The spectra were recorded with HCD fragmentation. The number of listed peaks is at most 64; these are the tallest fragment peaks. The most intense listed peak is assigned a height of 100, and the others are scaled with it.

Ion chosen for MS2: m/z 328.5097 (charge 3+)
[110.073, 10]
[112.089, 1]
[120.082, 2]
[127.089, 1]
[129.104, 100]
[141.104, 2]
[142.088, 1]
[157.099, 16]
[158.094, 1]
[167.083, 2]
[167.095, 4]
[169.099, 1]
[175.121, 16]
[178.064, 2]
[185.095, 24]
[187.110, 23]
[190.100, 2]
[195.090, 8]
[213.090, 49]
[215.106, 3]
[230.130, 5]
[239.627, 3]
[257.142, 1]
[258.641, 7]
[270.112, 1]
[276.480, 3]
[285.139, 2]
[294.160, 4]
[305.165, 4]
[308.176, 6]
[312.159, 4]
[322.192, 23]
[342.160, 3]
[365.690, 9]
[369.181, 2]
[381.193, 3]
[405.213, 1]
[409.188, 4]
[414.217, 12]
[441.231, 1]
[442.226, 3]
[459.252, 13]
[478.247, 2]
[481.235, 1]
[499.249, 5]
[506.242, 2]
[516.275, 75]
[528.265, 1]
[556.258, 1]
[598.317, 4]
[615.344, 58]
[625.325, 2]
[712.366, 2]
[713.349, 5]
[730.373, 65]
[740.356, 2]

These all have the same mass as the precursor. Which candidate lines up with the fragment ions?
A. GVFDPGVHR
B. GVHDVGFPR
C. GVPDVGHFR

C
The counts of b and y ions that match are 3 for A, 5 for B and 13 for C.

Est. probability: 99%
Identified fragments: 110.073 Imm-H | 112.089 Imm-R-NH3 | 120.082 Imm-F | 129.104 a_2 | 157.099 b_2 | 158.094 y_1-NH3 | 167.095 int(GH-CO) | 175.121 y_1 | 185.095 int(PD-CO) | 187.110 int(DV-CO) | 195.090 int(GH) | 213.090 int(PD) | 215.106 int(DV) | 230.130 y_3++ | 257.142 int(HF-CO) | 258.641 y_4++ | 276.480 y_7+++ | 285.139 int(HF) | 294.160 int(VGH) | 305.165 y_2-NH3 | 308.176 y_5++ | 312.159 int(VPD) | 322.192 y_2 | 342.160 int(GHF) | 365.690 y_6++ | 369.181 b_4 | 405.213 y_7-H2O++ | 409.188 int(DVGH) | 414.217 y_7++ | 441.231 int(VGHF) | 442.226 y_3-NH3 | 459.252 y_3 | 499.249 y_4-NH3 | 506.242 int(PDVGH) | 516.275 y_4 | 598.317 y_5-NH3 | 615.344 y_5 | 712.366 y_6-H2O | 713.349 y_6-NH3 | 730.373 y_6